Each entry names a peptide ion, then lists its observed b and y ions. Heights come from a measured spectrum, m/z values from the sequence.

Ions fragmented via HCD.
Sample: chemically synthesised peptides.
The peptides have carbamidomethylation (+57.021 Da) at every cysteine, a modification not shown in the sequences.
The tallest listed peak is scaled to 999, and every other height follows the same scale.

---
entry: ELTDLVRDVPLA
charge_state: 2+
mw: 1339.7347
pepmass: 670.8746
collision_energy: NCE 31
mz: [203.139,243.134,300.192,344.182,459.209,471.748,521.282,569.809,572.293,769.457,827.462,882.541,942.489,997.568,1041.557,1098.615]
intensity: [120,200,859,30,60,70,60,40,30,240,40,140,490,240,999,559]
ion: ["y2","b2","y3","b3","b4","b8++","b9++","b10++","b5","y7","b7","y8","b8","y9","b9","y10"]

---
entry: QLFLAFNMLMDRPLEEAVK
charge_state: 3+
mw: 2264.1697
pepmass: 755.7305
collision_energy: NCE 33
mz: [147.113,242.150,246.181,317.218,389.218,446.261,471.274,502.302,575.304,594.308,650.850,716.370,773.392,785.440,846.926,882.445,910.465,938.987,941.541,1012.521,1056.568,1069.063,1187.609,1300.693,1431.733,1545.776,1763.882]
intensity: [490,420,290,210,340,170,80,30,60,40,70,130,340,110,699,999,20,430,180,599,90,30,180,130,60,40,10]
ion: ["y1","b2","y2","y3","b3","y4","y8++","b4","y5","y10++","y11++","y12++","y13++","y7","y14++","y15++","b15++","y16++","y8","y17++","y9","y18++","y10","y11","y12","y13","y15"]

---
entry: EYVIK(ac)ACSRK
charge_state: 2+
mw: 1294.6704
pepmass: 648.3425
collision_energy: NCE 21
mz: [147.113,293.113,392.182,396.213,452.755,502.289,550.277,583.821,621.314,675.371,791.419,904.503,1003.572,1149.572]
intensity: [100,599,579,80,400,999,270,410,769,110,949,899,300,130]
ion: ["y1","b2","b3","y6++","y7++","y8++","y4","y9++","y5","b5","y6","y7","y8","b9"]

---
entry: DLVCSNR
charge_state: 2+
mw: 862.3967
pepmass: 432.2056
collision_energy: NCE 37
mz: [175.119,229.118,268.616,289.162,376.194,536.225,635.293]
intensity: [450,420,20,60,310,999,749]
ion: ["y1","b2","y4++","y2","y3","y4","y5"]

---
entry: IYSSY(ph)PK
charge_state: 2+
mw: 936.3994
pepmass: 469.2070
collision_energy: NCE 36
mz: [147.113,244.166,277.155,487.195,574.227,661.259,791.301,824.323]
intensity: [110,999,70,220,190,929,120,350]
ion: ["y1","y2","b2","y3","y4","y5","b6","y6"]